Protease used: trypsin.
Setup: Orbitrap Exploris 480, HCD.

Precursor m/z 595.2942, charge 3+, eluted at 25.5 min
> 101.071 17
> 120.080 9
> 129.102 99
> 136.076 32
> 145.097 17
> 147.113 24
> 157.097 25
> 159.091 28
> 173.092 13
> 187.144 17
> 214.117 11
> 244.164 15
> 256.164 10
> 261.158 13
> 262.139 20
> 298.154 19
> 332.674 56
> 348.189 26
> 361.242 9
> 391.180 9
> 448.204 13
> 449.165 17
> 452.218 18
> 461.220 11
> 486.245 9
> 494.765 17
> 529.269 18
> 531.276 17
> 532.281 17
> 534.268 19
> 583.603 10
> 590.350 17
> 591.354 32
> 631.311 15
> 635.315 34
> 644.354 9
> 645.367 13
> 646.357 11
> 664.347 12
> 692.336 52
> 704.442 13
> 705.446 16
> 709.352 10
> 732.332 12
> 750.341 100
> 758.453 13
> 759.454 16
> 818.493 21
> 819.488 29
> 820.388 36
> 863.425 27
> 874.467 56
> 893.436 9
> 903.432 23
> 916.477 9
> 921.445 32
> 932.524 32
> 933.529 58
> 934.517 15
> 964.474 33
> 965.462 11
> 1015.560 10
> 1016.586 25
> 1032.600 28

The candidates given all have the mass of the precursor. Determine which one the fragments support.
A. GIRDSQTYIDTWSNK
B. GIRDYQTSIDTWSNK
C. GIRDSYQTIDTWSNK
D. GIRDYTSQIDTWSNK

GIRDSYQTIDTWSNK, labeled C. b and y ion matches: 10 for A, 9 for B, 13 for C and 9 for D.

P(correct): 0.99
Ions assigned: {"101.071": "imm. Q", "129.102": "y1-H2O+", "136.076": "imm. Y", "147.113": "y1+", "159.091": "imm. W", "261.158": "y2+", "348.189": "y3+", "452.218": "b8-H2O++", "461.220": "b8++", "529.269": "b5+", "534.268": "y4+", "635.315": "y5+", "692.336": "b6+", "732.332": "y6-H2O+", "750.341": "y6+", "820.388": "b7+", "863.425": "y7+", "903.432": "b8-H2O+", "921.445": "b8+", "964.474": "y8+"}